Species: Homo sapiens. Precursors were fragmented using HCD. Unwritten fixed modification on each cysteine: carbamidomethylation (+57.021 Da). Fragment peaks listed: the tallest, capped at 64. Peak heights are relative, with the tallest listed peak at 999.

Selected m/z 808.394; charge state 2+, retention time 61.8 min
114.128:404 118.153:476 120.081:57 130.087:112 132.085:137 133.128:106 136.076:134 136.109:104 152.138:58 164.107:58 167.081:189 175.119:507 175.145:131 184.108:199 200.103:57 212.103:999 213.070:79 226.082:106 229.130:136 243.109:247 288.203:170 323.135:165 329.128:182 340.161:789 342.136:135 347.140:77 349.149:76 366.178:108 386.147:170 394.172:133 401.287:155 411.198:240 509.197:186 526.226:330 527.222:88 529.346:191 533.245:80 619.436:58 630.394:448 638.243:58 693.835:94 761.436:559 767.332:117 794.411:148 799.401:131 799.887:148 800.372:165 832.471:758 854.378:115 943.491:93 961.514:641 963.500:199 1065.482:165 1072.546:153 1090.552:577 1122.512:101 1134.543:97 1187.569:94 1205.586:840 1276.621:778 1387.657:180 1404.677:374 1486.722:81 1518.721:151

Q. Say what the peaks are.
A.
* 175.119 = y1 +R
* 288.203 = y2 +I
* 401.287 = y3 +I
* 529.346 = y4 +Q
* 630.394 = y5 +T
* 761.436 = y6 +M
* 832.471 = y7 +A
* 961.514 = y8 +E
* 1090.552 = y9 +E
* 1205.586 = y10 +D
* 1276.621 = y11 +A
* 1404.677 = y12 +Q
* 1518.721 = y13 +N
* 212.103 = b2 +PN
* 340.161 = b3 +Q
* 411.198 = b4 +A
* 526.226 = b5 +D
* 1072.546 = y9-H2O
* 1187.569 = y10-H2O
* 1387.657 = y12-NH3
* 693.835 = y12-H2O 2+
* 323.135 = b3-NH3
* 394.172 = b4-NH3
* 509.197 = b5-NH3
* 638.243 = b6-NH3
* 184.108 = a2
* 200.103 = QA internal
* 243.109 = NQ internal

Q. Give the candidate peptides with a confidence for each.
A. PNQADEEAMTQIIR [0.99]